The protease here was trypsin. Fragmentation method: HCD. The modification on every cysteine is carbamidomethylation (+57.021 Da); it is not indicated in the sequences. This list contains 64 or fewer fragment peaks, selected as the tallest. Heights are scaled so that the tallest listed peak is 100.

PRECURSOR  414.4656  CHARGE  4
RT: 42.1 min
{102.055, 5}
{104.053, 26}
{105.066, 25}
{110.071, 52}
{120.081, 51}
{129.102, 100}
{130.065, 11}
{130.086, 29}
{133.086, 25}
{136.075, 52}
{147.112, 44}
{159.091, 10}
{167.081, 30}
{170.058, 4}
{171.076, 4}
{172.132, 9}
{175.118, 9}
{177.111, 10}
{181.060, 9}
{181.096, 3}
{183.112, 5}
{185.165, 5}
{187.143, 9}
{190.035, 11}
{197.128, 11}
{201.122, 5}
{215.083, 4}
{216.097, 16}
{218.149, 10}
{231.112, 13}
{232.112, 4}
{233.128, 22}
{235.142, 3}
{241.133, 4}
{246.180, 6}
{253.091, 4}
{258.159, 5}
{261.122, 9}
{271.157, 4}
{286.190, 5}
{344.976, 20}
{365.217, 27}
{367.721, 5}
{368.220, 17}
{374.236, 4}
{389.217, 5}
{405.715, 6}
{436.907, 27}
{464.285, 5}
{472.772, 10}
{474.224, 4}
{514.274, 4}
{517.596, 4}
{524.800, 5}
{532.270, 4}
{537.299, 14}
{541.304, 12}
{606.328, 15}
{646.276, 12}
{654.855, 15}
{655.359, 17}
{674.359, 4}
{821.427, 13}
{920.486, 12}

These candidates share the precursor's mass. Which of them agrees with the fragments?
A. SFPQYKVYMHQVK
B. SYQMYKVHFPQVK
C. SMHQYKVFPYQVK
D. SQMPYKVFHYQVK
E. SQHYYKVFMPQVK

D fits best. The matched b and y ions number 3 for A, 3 for B, 4 for C, 12 for D and 4 for E.

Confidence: 0.99
Matched peaks:
147.11 y1
246.18 y2
374.24 y3
537.30 y4
674.36 y5
821.43 y6
920.49 y7
524.80 y8^2
606.33 y9^2
654.86 y10^2
436.91 y10^3
216.10 b2
129.10 y1-H2O
130.09 y1-NH3
233.13 int(PY-CO)
261.12 int(PY)
389.22 int(PYK)
104.05 immonium M
110.07 immonium H
120.08 immonium F
136.08 immonium Y
655.36 y10^2 isotope